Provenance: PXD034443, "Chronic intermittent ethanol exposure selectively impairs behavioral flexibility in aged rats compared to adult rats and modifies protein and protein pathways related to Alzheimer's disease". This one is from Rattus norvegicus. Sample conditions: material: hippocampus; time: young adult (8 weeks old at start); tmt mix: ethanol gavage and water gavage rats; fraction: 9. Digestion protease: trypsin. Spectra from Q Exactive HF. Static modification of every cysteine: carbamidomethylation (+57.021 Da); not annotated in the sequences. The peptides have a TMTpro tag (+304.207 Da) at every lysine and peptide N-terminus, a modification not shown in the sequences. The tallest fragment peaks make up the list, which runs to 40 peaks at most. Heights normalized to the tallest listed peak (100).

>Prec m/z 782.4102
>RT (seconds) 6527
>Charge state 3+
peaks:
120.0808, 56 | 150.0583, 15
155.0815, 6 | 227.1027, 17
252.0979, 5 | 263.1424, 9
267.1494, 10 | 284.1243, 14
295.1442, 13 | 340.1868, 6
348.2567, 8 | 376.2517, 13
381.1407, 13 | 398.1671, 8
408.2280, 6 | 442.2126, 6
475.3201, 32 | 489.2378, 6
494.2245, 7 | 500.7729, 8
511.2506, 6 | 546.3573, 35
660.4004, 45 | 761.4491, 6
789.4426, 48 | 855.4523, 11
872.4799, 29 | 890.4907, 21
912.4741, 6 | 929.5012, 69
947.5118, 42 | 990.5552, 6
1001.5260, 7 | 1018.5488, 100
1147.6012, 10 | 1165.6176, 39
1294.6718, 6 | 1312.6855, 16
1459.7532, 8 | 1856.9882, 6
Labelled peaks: 120.08 = imm F, 150.06 = y1, 155.08 = int GP, 227.10 = int PE, 263.14 = y2, 267.15 = int FF-CO, 284.12 = int GPE, 295.14 = int FF, 340.19 = int PEI, 348.26 = a1, 376.25 = b1, 398.17 = int NGPE, 408.23 = int FFL, 442.21 = int FFF, 475.32 = b2, 489.24 = y4, 546.36 = b3, 660.40 = b4, 761.45 = a5, 789.44 = b5, 872.48 = b6-H2O, 890.49 = b6, 929.50 = b7-H2O, 947.51 = b7, 990.56 = a8, 1001.53 = b8-NH3, 1018.55 = b8, 1147.60 = b9-H2O, 1165.62 = b9, 1294.67 = b10-H2O, 1312.69 = b10, 1459.75 = b11, 1856.99 = b15
Possible peptides:
1. AVANETGAFFFLINGPEIM (confidence 99%)
Modified residues: only the fixed ones
Elemental formula: C103[13C]7H166N22[15N]2O30S
Calculated mass: 2344.2098 Da
Bond coverage: 14 of 18
Protein's organism: Rattus norvegicus
Cleavage: one end was not made by the enzyme